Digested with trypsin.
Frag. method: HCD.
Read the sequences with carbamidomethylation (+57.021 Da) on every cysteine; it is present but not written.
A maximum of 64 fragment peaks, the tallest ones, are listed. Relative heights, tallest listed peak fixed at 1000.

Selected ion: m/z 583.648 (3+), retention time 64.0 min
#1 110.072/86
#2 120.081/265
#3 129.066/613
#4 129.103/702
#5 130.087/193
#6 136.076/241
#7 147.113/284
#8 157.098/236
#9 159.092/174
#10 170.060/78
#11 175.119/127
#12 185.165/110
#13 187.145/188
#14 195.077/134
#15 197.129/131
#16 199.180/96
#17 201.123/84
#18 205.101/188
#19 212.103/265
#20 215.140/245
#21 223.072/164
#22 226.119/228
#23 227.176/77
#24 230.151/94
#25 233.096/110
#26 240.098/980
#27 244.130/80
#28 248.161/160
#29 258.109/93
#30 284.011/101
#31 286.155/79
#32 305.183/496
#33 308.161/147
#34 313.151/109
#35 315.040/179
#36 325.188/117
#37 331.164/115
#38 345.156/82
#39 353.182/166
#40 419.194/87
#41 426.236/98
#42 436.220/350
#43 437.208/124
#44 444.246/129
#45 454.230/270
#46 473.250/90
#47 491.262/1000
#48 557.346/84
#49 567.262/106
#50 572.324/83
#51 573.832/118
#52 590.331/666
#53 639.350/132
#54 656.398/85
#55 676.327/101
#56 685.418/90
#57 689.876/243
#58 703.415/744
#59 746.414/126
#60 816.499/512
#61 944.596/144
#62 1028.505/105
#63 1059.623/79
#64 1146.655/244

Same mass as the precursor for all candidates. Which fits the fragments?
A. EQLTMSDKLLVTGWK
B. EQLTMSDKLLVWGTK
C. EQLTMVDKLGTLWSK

B = EQLTMSDKLLVWGTK. Matched ions (b and y): 13 for A, 15 for B and 7 for C.

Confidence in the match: 99%
Marked peaks: 129.10: y(1)-H2O+, 130.09: y(1)-NH3+, 147.11: y(1)+, 159.09: immonium W, 187.15: internal LT-CO, 197.13: internal LT-H2O, 199.18: internal LL-CO, 205.10: internal TM-CO, 215.14: internal LT, 227.18: internal LL, 230.15: y(2)-H2O+, 233.10: internal TM, 240.10: b(2)-H2O+, 244.13: internal DK, 248.16: y(2)+, 258.11: b(2)+, 286.16: internal VW, 305.18: y(3)+, 313.15: internal SDK-H2O, 331.16: internal SDK, 345.16: internal WGT, 353.18: b(3)-H2O+, 444.25: internal SDKL, 454.23: b(4)-H2O+, 473.25: y(4)-H2O+, 491.26: y(4)+, 572.32: y(5)-H2O+, 573.83: y(10)++, 590.33: y(5)+, 639.35: y(11)++, 689.88: y(12)++, 703.42: y(6)+, 746.41: y(13)++, 816.50: y(7)+, 944.60: y(8)+, 1028.51: b(9)-H2O+, 1059.62: y(9)+, 1146.66: y(10)+